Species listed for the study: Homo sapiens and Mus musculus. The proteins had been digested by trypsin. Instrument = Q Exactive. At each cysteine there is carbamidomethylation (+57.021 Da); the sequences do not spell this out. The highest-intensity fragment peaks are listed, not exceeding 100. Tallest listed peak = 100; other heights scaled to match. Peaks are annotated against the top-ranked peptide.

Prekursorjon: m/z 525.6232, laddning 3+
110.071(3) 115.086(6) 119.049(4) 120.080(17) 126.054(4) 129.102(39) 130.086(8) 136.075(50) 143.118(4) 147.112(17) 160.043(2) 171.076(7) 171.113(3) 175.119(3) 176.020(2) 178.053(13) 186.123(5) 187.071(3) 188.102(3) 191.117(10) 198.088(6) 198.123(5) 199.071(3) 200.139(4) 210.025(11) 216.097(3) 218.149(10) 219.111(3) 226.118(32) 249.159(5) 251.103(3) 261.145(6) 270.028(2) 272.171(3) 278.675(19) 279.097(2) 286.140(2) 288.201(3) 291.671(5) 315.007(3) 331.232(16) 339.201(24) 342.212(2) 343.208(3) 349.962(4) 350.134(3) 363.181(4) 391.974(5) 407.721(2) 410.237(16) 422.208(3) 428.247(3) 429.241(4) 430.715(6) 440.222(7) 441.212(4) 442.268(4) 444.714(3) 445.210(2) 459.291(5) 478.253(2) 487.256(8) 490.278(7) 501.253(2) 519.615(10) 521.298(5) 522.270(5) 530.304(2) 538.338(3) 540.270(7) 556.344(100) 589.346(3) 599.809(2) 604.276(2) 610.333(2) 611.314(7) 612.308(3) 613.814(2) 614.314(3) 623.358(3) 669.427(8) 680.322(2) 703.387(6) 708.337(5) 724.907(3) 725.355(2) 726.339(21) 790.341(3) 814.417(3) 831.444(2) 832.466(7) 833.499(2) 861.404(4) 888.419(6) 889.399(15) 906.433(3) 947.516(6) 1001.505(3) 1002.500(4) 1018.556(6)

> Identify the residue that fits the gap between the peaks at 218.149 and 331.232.
Gap of 113.083 observed, consistent with residue mass 113.084 for leucine or isoleucine (L/I).

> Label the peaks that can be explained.
y1 147.112
y2 218.149
y3 331.232
y4 459.291
y5 556.344
y5(2+) 278.675
y6 669.427
y8 947.516
y9 1018.556
y11(2+) 623.358
b2 216.097
b9 906.433
y1-H2O 129.102
y1-NH3 130.086
y2-H2O 200.139
y4-NH3 442.268
b2-H2O 198.088
b2-NH3 199.071
b5-H2O 440.222
b5-NH3 441.212
b6-NH3 540.270
b7-H2O 610.333
b7-NH3 611.314
b8-H2O 725.355
b8-NH3 726.339
b8-H2O(2+) 363.181
b9-H2O 888.419
b9-NH3 889.399
b9-H2O(2+) 444.714
b10-H2O 1001.505
b10-H2O(2+) 501.253
b12-H2O(2+) 613.814
a2 188.102
precursor-H2O(3+) 519.615
int. VA-CO 143.118
int. VA 171.113
int. GK 186.123
int. AD 187.071
int. PQ-CO 198.123
int. PQ 226.118
int. DY-CO 251.103
int. DY 279.097
int. VAD 286.140
int. IPQ 339.201
int. GGKV 342.212
int. ADY 350.134
int. PQLA 410.237
immonium Y 136.075
b12-H2O(2+) 13C 614.314
b10-H2O 13C 1002.500

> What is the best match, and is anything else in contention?
QSGGKVADYIPQLAK (prob. 0.99)

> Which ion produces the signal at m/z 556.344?
That peak, m/z 556.344, is y5: the last 5 residues (PQLAK), charge 1+.

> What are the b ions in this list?
b2 and b9.